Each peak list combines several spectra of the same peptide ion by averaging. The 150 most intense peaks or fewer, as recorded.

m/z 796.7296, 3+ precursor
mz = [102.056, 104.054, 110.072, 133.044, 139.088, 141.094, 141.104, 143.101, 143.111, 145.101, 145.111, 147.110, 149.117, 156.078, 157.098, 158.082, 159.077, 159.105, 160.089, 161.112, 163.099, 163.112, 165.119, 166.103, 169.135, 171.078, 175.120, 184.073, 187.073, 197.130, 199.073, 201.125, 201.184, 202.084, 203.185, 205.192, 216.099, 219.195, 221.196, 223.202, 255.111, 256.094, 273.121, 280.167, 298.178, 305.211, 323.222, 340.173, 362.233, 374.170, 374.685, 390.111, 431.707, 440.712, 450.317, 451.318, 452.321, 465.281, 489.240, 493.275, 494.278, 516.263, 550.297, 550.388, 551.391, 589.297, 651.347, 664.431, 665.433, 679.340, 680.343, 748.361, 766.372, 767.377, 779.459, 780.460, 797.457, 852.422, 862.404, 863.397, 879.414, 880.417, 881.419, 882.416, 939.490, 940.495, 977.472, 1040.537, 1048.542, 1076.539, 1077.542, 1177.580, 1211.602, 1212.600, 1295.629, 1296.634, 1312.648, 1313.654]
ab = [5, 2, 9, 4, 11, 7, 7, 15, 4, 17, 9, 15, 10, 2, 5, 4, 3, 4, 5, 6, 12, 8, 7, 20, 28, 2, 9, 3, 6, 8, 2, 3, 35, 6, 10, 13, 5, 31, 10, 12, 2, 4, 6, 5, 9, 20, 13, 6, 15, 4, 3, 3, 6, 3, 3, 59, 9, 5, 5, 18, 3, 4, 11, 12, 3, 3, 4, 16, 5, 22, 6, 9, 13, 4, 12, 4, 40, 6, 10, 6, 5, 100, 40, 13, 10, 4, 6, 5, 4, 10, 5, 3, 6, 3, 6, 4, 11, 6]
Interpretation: [iTRAQ8plex]-GMGESNPVTGNTC[Carbamidomethyl]DNVK[iTRAQ8plex], 99%
PTMs: an iTRAQ 8-plex tag on the N-terminus, carbamidomethylation on C13 and an iTRAQ 8-plex tag on K17; Elemental formula: C83[13C]14H162N28[15N]2O35S2; Bonds covered: 15 of 16; From protein: Outer membrane protein A (ompA, P0A910); Protein positions: 299-315; Organism: Escherichia coli; Order not shown by the fragments: G10-N11
Interpreted peaks: 451.318 = y1; 550.388 = y2; 664.431 = y3; 779.459 = y4; 939.490 = y5; 1040.537 = y6; 1211.602 = y8; 1312.648 = y9; 362.233 = b1; 493.275 = b2; 550.297 = b3; 679.340 = b4; 766.372 = b5; 880.417 = b6; 977.472 = b7; 1076.539 = b8; 1177.580 = b9; 1295.629 = y9-NH3; 748.361 = b5-H2O; 862.404 = b6-H2O; 863.397 = b6-NH3; 465.281 = a2; 651.347 = a4; 852.422 = a6; 1048.542 = a8; 159.077 = int TG; 169.135 = int PV-CO; 184.073 = int SN-H2O; 187.073 = int GE; 197.130 = int PV; 201.125 = int VT; 202.084 = int SN; 216.099 = int NT; 255.111 = int TGN-H2O; 273.121 = int TGN; 280.167 = int PVT-H2O; 298.178 = int PVT; 374.170 = int TGNT; 390.111 = int C[Carbamidomethyl]DN; 102.056 = imm E; 104.054 = imm M; 133.044 = imm C(cam); 305.211 = tag ion; 452.321 = y1 13C; 494.278 = b2 13C; 551.391 = y2 13C; 665.433 = y3 13C; 680.343 = b4 13C; 767.377 = b5 13C; 780.460 = y4 13C; 881.419 = b6 13C; 882.416 = b6 13C2; 940.495 = y5 13C; 1077.542 = b8 13C; 1212.600 = y8 13C; 1296.634 = y9-NH3 13C; 1313.654 = y9 13C

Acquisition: Organism(s): Escherichia coli. Fragmented by HCD.